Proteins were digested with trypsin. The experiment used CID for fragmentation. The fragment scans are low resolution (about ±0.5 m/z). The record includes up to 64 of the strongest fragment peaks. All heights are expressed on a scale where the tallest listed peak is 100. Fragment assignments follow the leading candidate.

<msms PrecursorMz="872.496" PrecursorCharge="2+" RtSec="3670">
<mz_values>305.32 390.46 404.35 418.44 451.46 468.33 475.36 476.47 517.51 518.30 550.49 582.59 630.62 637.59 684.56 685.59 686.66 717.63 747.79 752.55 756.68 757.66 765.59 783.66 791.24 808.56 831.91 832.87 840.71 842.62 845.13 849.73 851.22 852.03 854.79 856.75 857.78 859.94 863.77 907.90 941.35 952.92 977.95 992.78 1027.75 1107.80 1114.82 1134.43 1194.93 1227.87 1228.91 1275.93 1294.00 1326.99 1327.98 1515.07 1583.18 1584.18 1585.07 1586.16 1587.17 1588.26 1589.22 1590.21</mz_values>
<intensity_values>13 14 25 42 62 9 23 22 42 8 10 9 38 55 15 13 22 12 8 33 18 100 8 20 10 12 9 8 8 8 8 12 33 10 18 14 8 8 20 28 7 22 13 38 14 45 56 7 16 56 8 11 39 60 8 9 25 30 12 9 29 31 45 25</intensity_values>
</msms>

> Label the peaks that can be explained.
- 451.46: y1
- 550.49: y2
- 637.59: y3
- 752.55: y4
- 1027.75: y6
- 1114.82: y7
- 1227.87: y8
- 1326.99: y9
- 418.44: b1
- 517.51: b2
- 630.62: b3
- 717.63: b4
- 992.78: b6
- 1107.80: b7
- 1194.93: b8
- 1294.00: b9
- 859.94: b5-H2O
- 1275.93: b9-H2O
- 390.46: a1
- 849.73: y5-H2O or a5
- 863.77: parent-H2O^2+
- 1228.91: y8 isotope
- 1327.98: y9 isotope

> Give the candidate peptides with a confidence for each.
#1 (+304.21)-IVLSC(+57.02)DDSVK(+304.21) (99%)

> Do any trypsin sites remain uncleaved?
No missed cleavages.

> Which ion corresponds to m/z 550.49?
For m/z 550.49, the assignment is y2: the last 2 residues (VK), charge 1+.

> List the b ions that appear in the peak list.
b1, b2, b3, b4, b6, b7, b8 and b9.

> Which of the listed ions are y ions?
y1, y2, y3, y4, y6, y7, y8 and y9.